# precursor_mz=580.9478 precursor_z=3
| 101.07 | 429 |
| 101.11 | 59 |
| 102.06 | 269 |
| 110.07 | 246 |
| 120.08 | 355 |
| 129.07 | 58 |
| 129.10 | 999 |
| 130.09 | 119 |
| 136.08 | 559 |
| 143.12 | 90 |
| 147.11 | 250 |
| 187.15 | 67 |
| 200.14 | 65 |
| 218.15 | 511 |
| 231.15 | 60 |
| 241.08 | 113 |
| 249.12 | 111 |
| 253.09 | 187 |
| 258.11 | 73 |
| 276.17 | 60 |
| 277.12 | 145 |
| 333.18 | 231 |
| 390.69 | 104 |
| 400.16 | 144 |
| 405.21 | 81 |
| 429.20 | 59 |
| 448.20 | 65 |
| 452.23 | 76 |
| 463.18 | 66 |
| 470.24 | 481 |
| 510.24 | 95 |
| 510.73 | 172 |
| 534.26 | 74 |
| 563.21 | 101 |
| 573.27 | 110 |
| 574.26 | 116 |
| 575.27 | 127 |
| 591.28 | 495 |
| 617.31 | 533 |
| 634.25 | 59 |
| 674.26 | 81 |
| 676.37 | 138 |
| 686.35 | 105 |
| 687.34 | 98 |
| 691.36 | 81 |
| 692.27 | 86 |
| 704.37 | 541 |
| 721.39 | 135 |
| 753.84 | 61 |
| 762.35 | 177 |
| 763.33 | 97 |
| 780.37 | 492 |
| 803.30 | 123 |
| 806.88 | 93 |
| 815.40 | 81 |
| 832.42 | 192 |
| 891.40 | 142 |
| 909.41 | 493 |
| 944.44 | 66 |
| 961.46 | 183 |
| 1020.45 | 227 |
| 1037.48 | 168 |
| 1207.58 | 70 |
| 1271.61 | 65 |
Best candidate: KFEEGLQEYFHN[Deamidated]AK [0.99]
Formula: C80H113N19O25; Calculated monoisotopic mass: 1739.8155 Da; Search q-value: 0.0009; Measured neutral mass: 1739.822 Da; Stretches of unproven order: none
Fragment matches: 101.07 = immonium Q | 101.11 = a1+ | 102.06 = immonium E | 110.07 = immonium H | 120.08 = immonium F | 129.10 = y1-H2O+ | 130.09 = y1-NH3+ | 136.08 = immonium Y | 147.11 = y1+ | 200.14 = y2-H2O+ | 218.15 = y2+ | 249.12 = internal FE-CO | 253.09 = internal HN[Deamidated] | 258.11 = internal QE | 276.17 = b2+ | 277.12 = internal FE | 333.18 = y3+ | 390.69 = y6++ | 400.16 = internal FHN[Deamidated] | 405.21 = b3+ | 429.20 = internal EEGL | 448.20 = internal YFH | 452.23 = y4-H2O+ | 463.18 = internal FEEG | 470.24 = y4+ | 510.24 = y8-H2O++ | 510.73 = y8-NH3++ | 534.26 = b4+ | 573.27 = b5-H2O+ | 574.26 = b5-NH3+ | 575.27 = p-NH3+++ | 591.28 = b5+ | 617.31 = y5+ | 676.37 = a6+ | 686.35 = b6-H2O+ | 687.34 = b6-NH3+ | 704.37 = b6+ | 753.84 = b12-NH3++ | 762.35 = b12++ | 780.37 = y6+ | 806.88 = y13++ | 815.40 = b7-NH3+ | 832.42 = b7+ | 891.40 = y7-H2O+ | 909.41 = y7+ | 944.44 = b8-NH3+ | 961.46 = b8+ | 1020.45 = y8-NH3+ | 1037.48 = y8+ | 1207.58 = y10+ | 1271.61 = b10+

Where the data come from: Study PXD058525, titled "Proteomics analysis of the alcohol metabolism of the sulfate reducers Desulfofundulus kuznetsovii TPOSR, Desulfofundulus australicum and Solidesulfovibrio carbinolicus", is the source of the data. Proteins were digested with trypsin. Instrument and fragmentation method: Orbitrap Exploris 480, HCD.